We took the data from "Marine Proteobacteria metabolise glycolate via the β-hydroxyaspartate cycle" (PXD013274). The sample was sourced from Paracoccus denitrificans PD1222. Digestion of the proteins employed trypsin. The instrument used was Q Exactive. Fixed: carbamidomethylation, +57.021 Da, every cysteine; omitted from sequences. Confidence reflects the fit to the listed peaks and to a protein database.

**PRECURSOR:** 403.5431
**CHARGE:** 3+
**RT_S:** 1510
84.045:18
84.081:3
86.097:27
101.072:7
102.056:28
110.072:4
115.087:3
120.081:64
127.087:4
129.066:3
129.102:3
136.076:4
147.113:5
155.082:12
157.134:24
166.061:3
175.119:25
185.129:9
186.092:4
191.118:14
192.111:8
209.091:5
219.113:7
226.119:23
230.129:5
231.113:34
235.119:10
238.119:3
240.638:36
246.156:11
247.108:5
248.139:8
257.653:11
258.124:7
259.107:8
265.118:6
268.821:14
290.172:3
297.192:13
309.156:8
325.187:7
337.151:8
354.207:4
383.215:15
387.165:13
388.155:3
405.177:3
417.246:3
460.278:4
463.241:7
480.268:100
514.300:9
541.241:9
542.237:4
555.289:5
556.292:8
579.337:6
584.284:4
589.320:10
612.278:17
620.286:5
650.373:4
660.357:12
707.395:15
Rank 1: QFEPGAVPHAR
ID confidence: firm
Alternatives: nothing close
Modifications: none; Elemental formula: C54H81N17O15; Backbone bonds with an ion: 8 of 10; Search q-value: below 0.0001; Source protein: ATP-binding protein (Pden_2566, A1B559); Residues: 248-258; Protein's organism: Paracoccus denitrificans; Measured neutral mass: 1207.607 Da; Stretches of unproven order: Q1-E3
Interpreted peaks: 480.268: y4, 120.081: imm(F), 240.638: y4^2, 102.056: imm(E), 175.119: y1, 226.119: int. PGA, 84.045: imm(E-18), 612.278: b6-18, 383.215: y3, 707.395: y7, 268.821: y8^3, 387.165: b3-18, 155.082: int. PG, 246.156: y2, 235.119: int. PH, 541.241: b5-18, 259.107: b2-17, 248.139: a2, 192.111: y3^2, 101.072: a1, 325.187: int. PGAV, 463.241: y4-17, 258.124: b2-18, 579.337: y5, 110.072: imm(H), 127.087: int. PG-28, 650.373: y6, 405.177: b3, 290.172: y5^2, 129.066: int. GA